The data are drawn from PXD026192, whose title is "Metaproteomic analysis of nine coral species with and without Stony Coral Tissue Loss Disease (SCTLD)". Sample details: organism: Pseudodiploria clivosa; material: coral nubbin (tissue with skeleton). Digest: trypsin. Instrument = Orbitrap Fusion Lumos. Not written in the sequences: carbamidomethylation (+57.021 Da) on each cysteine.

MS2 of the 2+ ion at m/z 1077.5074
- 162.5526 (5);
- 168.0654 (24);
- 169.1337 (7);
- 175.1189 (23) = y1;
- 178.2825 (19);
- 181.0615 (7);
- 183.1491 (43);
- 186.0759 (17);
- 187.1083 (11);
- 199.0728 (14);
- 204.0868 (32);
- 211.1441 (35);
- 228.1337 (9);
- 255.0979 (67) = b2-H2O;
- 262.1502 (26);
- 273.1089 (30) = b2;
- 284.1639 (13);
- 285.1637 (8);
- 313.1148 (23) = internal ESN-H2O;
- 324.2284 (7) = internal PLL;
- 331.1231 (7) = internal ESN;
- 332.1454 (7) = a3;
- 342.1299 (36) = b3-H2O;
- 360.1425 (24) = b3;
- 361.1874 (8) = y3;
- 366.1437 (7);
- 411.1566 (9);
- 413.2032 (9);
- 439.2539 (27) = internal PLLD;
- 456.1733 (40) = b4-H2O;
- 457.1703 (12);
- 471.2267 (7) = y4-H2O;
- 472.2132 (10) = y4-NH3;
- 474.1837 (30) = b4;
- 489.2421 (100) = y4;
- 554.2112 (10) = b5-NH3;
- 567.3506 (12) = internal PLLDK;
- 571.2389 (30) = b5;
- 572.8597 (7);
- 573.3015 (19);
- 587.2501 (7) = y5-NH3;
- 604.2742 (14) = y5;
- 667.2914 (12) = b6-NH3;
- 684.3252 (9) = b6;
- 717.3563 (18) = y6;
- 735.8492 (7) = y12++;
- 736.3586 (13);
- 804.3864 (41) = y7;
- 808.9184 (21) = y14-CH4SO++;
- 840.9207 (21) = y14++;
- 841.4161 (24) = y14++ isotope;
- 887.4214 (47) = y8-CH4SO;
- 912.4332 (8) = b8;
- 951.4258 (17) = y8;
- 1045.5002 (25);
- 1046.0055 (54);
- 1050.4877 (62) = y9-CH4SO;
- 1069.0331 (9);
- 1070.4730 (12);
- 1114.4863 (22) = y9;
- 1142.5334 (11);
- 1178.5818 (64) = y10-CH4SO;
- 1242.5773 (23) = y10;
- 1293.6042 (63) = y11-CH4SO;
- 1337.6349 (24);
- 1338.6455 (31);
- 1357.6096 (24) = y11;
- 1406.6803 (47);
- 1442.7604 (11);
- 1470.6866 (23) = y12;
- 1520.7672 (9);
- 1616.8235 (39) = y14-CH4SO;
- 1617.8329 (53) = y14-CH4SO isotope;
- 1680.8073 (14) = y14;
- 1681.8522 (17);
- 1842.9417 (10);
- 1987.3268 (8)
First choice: [Acetyl]-TESNPLLDKYM[Oxidation]SLDQGER, very strong, 99%
Monoisotopic mass: 2152.9947 Da; Mass error: +2.6 ppm; Explained intensity: 65%; Bonds covered: 15 of 17; Residues the ladder does not order: T1-E2, G16-E17